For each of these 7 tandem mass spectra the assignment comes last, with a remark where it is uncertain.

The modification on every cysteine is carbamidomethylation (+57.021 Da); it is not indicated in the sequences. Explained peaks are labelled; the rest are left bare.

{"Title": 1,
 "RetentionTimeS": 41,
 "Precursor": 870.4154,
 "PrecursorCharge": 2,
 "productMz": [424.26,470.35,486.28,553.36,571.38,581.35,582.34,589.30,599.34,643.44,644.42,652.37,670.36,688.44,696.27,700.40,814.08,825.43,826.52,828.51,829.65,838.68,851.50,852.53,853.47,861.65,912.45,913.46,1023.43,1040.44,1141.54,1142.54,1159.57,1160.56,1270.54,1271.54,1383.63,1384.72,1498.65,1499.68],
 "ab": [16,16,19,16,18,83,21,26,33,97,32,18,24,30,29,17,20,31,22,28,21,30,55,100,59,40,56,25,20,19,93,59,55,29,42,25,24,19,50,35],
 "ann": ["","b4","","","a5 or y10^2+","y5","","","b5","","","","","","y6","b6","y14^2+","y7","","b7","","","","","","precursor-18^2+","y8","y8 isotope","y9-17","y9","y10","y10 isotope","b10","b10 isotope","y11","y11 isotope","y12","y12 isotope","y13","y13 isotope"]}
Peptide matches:
  LKDLETQSQ(deam)DGTFEK: 98%
Elemental formula: C74H118N18O30

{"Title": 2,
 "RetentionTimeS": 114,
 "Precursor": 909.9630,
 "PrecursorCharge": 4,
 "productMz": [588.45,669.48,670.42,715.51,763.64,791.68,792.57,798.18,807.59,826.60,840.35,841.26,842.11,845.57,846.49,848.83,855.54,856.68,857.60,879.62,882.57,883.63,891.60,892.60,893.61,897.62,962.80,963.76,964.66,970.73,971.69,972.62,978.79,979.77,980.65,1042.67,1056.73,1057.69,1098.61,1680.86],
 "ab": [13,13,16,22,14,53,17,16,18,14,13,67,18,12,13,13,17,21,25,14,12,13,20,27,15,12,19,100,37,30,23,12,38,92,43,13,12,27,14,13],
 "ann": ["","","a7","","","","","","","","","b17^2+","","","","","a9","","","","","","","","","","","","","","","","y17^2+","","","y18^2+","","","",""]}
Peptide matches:
  GLTQAARNANDGISIAQTAE(me)GSLNEINNNLQRIR: 30%
  GLTQAARNANDGISIAQTAEGSLNE(me)INNNLQRIR: 10%
The site of the modification is ambiguous.

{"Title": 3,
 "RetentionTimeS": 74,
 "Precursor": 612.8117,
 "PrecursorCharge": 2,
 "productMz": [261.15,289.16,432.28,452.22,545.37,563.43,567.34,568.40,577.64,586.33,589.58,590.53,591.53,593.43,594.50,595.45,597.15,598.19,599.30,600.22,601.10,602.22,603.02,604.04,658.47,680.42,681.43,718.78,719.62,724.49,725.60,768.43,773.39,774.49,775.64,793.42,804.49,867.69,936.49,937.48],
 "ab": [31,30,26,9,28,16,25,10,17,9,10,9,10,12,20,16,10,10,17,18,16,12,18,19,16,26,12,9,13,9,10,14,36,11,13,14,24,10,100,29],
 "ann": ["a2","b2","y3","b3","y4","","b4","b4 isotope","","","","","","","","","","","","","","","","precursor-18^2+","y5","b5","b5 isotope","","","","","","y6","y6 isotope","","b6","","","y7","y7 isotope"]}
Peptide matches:
  (+26)-VYYDLLEQR: 85%

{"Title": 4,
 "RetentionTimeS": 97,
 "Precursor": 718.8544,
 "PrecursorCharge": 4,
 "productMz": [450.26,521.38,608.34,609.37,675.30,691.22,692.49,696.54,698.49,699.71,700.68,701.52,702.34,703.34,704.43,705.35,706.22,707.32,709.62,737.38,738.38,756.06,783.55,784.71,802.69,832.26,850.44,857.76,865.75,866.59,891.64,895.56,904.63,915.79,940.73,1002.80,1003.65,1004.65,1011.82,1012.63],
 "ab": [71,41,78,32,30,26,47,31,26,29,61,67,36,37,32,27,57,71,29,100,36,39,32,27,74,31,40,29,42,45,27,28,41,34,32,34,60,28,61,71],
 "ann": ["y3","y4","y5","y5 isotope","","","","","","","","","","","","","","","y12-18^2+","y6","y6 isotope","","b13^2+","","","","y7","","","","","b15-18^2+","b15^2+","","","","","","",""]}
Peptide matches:
  LYTGEIP(ox)LFSHYQIESQIESAFQR: 15%
  LYTGEIPLFSH(ox)YQIESQIESAFQR: 15%
The site of the modification is ambiguous.

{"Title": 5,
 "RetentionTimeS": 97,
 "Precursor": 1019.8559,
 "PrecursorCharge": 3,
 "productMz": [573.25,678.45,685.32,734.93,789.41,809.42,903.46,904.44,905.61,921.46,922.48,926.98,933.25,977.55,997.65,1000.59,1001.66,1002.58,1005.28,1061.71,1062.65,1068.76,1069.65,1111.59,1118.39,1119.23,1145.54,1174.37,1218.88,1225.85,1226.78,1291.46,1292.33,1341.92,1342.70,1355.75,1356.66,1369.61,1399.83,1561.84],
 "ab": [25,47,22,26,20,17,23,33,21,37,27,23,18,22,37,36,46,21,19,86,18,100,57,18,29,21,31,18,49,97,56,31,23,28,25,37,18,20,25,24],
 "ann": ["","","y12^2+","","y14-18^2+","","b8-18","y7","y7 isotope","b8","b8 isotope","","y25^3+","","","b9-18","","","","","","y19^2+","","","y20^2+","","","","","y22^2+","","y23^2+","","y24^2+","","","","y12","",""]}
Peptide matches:
  FINTMSQVPTITQLLPLPASEDDELKR selected as M+1: 30%
  FINTMSQVPTITQ(deam)LLPLPASEDDELKR: 30%
  FIN(deam)TMSQVPTITQLLPLPASEDDELKR: 15%
  FINTMSQ(deam)VPTITQLLPLPASEDDELKR: 5%

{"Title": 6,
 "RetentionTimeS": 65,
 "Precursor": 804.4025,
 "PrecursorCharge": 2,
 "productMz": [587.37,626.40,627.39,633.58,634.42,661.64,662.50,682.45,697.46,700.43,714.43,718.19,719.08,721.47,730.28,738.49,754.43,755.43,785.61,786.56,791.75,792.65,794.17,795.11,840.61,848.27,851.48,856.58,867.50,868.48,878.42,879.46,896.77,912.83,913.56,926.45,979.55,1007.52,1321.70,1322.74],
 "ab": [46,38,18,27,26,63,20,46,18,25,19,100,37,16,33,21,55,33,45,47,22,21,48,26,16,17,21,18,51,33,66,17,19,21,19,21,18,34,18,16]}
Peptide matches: unknown

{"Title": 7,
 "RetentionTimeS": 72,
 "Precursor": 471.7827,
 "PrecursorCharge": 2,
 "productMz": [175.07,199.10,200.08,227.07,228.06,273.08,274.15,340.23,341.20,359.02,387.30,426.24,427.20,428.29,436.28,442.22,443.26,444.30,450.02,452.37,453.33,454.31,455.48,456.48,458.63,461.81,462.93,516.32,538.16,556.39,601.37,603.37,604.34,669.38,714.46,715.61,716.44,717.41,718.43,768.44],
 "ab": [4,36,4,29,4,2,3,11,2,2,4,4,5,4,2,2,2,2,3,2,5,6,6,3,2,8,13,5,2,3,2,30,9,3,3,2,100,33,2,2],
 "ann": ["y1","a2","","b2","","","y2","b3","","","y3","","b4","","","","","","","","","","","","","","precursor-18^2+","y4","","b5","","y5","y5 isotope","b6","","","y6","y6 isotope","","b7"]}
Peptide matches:
  (+26)-SILSELVR: 70%

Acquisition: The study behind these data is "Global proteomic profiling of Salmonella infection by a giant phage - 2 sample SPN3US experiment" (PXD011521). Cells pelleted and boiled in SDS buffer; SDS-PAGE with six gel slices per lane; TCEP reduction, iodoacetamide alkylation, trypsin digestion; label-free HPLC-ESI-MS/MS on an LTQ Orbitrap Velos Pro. Proteins were cut into peptides with trypsin. Data were collected on LTQ Orbitrap Velos. The fragment scans are low resolution (about ±0.5 m/z).